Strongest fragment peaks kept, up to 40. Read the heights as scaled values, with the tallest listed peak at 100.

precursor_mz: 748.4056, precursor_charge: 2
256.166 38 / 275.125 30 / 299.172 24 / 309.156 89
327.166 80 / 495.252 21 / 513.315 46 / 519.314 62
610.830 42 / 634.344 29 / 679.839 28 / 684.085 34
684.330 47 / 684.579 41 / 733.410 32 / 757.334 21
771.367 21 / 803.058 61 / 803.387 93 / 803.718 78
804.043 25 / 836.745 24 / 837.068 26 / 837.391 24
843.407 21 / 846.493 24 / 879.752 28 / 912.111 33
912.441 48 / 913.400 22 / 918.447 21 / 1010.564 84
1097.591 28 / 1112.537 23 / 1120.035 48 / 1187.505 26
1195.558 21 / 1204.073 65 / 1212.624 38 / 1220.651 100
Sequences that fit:
#1 LAVDSPTGEIPGALR [90%]
Modifications: none | Measured neutral mass: 1494.797 Da | Order not fixed by the main ion series: L1-V3, P6-I10, P11-R15
Assignments: 513.315 = y_5, 1010.564 = y_10, 1097.591 = y_11, 1212.624 = y_12

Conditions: Biological source: Myxococcus xanthus. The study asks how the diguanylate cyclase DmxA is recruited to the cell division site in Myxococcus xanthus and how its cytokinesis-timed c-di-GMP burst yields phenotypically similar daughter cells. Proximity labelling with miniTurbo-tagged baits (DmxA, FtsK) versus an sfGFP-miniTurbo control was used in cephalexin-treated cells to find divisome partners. Experimental condition: material: cells; treatment: biotin 100 µM and cephalexin 35 µg/ml; time: 4 h; medium: 1% CTT liquid medium; extract: streptavidin enrichment of biotinylated proteins, on-bead tryptic digest. enzyme=trypsin. The fragmentation method was HCD, and the measurements were made on Orbitrap Exploris 480.